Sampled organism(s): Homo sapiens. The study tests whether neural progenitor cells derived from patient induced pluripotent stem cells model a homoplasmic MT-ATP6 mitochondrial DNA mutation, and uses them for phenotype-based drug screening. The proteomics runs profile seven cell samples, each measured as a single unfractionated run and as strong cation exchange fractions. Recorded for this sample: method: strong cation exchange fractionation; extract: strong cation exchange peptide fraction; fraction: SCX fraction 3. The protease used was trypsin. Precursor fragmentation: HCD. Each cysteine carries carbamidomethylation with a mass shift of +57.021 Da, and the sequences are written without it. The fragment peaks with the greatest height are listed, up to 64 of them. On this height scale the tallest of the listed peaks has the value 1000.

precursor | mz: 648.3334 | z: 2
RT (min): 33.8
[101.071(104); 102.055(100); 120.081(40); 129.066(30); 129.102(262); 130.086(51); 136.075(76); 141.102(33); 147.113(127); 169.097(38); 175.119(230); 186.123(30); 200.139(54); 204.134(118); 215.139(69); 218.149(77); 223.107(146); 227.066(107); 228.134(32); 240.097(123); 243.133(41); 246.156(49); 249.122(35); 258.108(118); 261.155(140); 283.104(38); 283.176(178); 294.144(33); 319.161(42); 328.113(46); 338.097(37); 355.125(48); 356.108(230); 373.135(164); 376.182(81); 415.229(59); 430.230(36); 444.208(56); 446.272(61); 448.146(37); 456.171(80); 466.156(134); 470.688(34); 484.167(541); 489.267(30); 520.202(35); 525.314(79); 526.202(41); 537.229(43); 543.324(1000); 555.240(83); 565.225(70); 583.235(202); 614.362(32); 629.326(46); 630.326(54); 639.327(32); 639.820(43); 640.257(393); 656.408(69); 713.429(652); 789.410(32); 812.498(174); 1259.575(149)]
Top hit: [Gln->pyro-Glu]-QDEQVGLPGKGGK, probability 0.99
Formula: C55H90N16O20; Precursor mass error: +0.4 ppm; Explained intensity: 75%; Bond coverage: 10 of 12; Protein match: DNA topoisomerase 2-alpha (TOP2A, P11388); Position in protein: 1187-1199; Taxon: Homo sapiens; Order not shown by the fragments: Q1-D2, G9-K10
Explained peaks: 101.07 (Imm-Q); 102.06 (Imm-E); 129.10 (y1-H2O); 130.09 (y1-NH3); 147.11 (y1); 186.12 (y2-H2O); 200.14 (QV-CO internal); 204.13 (y2); 227.07 (b2); 228.13 (QV internal); 240.10 (EQ-H2O internal); 258.11 (EQ internal); 261.16 (y3); 283.18 (PGK internal); 328.11 (a3); 338.10 (b3-H2O); 355.13 (DEQ-H2O internal); 356.11 (b3); 373.14 (DEQ internal); 446.27 (y5); 456.17 (a4); 466.16 (b4-H2O); 484.17 (b4); 543.32 (y6); 555.24 (a5); 565.23 (b5-H2O); 583.24 (b5); 639.33 (precursor-H2O 2+); 639.82 (precursor-NH3 2+); 640.26 (b6); 656.41 (y7); 713.43 (y8); 812.50 (y9)